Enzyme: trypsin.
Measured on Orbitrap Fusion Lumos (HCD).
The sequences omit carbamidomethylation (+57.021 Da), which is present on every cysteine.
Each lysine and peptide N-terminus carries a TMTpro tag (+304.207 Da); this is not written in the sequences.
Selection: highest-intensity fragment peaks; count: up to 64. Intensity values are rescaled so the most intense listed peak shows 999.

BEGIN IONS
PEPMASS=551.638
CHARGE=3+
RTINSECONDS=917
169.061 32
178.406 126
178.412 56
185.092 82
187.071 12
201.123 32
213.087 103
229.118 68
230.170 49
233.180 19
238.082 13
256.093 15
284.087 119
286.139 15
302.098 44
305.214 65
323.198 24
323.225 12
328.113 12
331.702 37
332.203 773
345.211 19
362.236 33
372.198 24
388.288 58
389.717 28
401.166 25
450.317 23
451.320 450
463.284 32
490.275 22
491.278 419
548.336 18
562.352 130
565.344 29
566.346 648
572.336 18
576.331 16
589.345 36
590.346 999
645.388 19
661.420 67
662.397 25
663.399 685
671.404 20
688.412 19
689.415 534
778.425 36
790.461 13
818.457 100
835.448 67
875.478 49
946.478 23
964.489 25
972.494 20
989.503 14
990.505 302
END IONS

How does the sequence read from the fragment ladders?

Precursor neutral mass is 1651.892 Da (m/z 551.638, charge state 3+).

For the y series, read from the C-terminus and start from water plus a proton (19.018):
y1 451.320: +432.302 = K(+304.21)
y2 566.346: +115.026 = D
y3 663.399: +97.053 = P
y4 778.425: +115.026 = D
y5 835.448: +57.023 = G
y6 964.489: +129.041 = E
Spacing between the final y ion and MH+: 688.41 = a gap (residues unknown)

Starting from a proton (1.007), the b series reads from the N-terminus:
b1 362.236: +361.229 = G with the terminal +304.21
b2 491.278: +129.042 = E
b3 590.346: +99.068 = V
b4 689.415: +99.069 = V
b5 818.457: +129.042 = E
b6 875.478: +57.021 = G
b7 990.505: +115.027 = D
Taking water and the last b ion from MH+ leaves 644.38 = a gap (residues unknown)

Result: GEVVEGDPDK, 1651.891 Da (calculated).

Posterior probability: 99%
Peak annotations:
169.06: internal EG-H2O
185.09: internal DP-CO
187.07: internal EG
201.12: internal EV-CO
213.09: internal DP
229.12: internal EV
284.09: internal EGD-H2O
286.14: internal VEG
302.10: internal EGD
305.21: whole tag
323.20: y3-H2O^2
328.11: internal DPD
332.20: y3^2
362.24: b1
389.72: y4^2
401.17: internal VEGD
451.32: y1
463.28: a2
491.28: b2
548.34: y2-H2O
562.35: a3
566.35: y2
572.34: b3-H2O
590.35: b3
645.39: y3-H2O
661.42: a4
663.40: y3
671.40: b4-H2O
689.42: b4
778.43: y4
790.46: a5
818.46: b5
835.45: y5
875.48: b6
946.48: y6-H2O
964.49: y6
972.49: b7-H2O
990.51: b7